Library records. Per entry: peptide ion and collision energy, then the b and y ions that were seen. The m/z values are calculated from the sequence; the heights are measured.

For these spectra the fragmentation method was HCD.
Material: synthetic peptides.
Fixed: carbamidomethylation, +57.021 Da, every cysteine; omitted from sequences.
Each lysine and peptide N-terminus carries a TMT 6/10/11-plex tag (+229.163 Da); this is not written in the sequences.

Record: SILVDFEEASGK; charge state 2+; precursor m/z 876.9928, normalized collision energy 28
317.202 27 b1
376.276 14 y1
430.286 55 b2
433.297 27 y2
520.329 32 y3
543.370 73 b3
591.366 41 y4
642.439 68 b4
720.409 27 y5
757.466 100 b5
849.452 23 y6
904.534 18 b6
996.520 77 y7
1033.577 18 b7
1111.547 55 y8
1162.619 27 b8
1210.615 27 y9
1233.656 18 b9
1320.688 9 b10
1323.699 27 y10
1436.783 9 y11

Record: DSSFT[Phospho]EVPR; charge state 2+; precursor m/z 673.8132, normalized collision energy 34
175.119 25 y1
272.172 100 y2
345.197 26 b1
371.240 55 y3
432.229 9 b2
500.283 26 y4
519.261 10 b3
666.330 11 b4
976.386 3 b6
1075.455 7 b7

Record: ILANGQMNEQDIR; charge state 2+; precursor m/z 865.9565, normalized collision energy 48
175.119 65 y1
288.203 100 y2
343.254 65 b1
403.230 2 y3
456.338 36 b2
527.375 17 b3
531.289 3 y4
641.418 11 b4
698.440 9 b5
774.374 2 y6
826.498 6 b6
1090.495 1 y9
1275.575 2 y11

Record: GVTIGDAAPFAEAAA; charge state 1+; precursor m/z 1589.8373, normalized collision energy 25
287.192 1 b1
386.260 5 b2
487.308 6 b3
600.392 17 b4
657.413 6 b5
676.330 13 y7
747.367 3 y8
772.440 51 b6
843.477 27 b7
914.514 100 b8
990.453 3 y11
1011.567 2 b9
1158.636 10 b10
1204.584 2 y13
1229.673 15 b11
1358.715 24 b12
1429.752 19 b13
1500.790 23 b14

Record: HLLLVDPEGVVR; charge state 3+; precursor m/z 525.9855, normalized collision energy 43
175.119 21 y1
184.118 2 b1²⁺
240.660 9 b2²⁺
274.187 5 y2
297.202 9 b3²⁺
328.690 8 y6²⁺
353.744 3 b4²⁺
367.229 83 b1
373.256 2 y3
430.277 42 y4
480.313 100 b2
559.320 21 y5
593.397 65 b3
656.373 93 y6
706.481 16 b4
771.400 7 y7
805.550 1 b5
870.468 3 y8
920.577 3 b6
983.552 1 y9

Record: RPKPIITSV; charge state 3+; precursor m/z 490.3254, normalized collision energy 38
118.086 42 y1
193.639 16 b1²⁺
205.118 79 y2
306.166 8 y3
386.271 20 b1
420.795 15 b3²⁺
469.321 16 b4²⁺
483.324 4 b2
525.863 100 b5²⁺
542.352 19 y8²⁺
582.405 80 b6²⁺
632.929 47 b7²⁺
676.445 17 b8²⁺
1083.698 3 y8

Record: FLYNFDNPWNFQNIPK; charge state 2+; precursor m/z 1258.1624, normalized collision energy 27
473.328 100 y2
490.323 6 b2
586.413 6 y3
653.386 6 b3
700.456 6 y4
767.429 6 b4
828.514 6 y5
1029.524 22 b6
1143.567 17 b7
1372.757 11 y9
1486.800 6 y10

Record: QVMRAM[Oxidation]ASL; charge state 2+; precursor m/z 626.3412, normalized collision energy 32
132.102 19 y1
219.134 77 y2
290.171 13 y3
358.229 100 b1
372.723 46 b4²⁺
408.242 16 b5²⁺
457.297 63 b2
481.759 24 b6²⁺
517.278 26 b7²⁺
560.794 40 b8²⁺
588.338 41 b3
744.439 5 b4
795.385 10 y7
894.454 19 y8
1033.548 48 b7

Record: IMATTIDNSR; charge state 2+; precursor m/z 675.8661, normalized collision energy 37
175.119 35 y1
262.151 7 y2
343.254 47 b1
376.194 100 y3
474.295 27 b2
491.221 8 y4
545.332 22 b3
604.305 6 y5
646.380 20 b4
705.353 7 y6
747.427 27 b5
806.400 11 y7
860.511 6 b6
877.437 19 y8
975.538 38 b7
1008.478 47 y9
1089.581 5 b8
1176.613 11 b9